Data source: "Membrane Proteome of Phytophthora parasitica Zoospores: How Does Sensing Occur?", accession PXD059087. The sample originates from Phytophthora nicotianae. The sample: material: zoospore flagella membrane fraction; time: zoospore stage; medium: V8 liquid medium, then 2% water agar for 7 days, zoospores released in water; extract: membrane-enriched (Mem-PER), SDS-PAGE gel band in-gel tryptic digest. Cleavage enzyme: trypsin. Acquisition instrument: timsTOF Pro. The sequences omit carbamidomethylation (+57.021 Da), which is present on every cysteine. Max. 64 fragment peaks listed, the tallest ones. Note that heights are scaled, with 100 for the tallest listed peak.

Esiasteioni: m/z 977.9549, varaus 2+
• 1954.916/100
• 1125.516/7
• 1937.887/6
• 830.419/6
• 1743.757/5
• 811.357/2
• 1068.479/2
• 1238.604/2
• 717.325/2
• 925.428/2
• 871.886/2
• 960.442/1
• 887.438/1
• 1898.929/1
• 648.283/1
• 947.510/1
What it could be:
1. VINNM(ox)EIGGSLYDEEGAK (90%)
PTMs: oxidation on M5; Calculated mass: 1953.8990 Da; Precursor mass error: -1.9 ppm; Explained intensity: 88%; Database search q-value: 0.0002; Source protein: Phosphoglycerate kinase (AM587_10005329, W2GFK5); Location: 244-261; Organism: Phytophthora nicotianae; Residues the ladder does not order: V1-I2, N3-E6, G9-L11, D13-K18
Labelled peaks: 648.283 -> y6 | 717.325 -> b6 | 811.357 -> y7 | 830.419 -> b7 | 871.886 -> y16^2+ | 887.438 -> b8 | 1068.479 -> y10 | 1125.516 -> y11 | 1238.604 -> y12 | 1954.916 -> p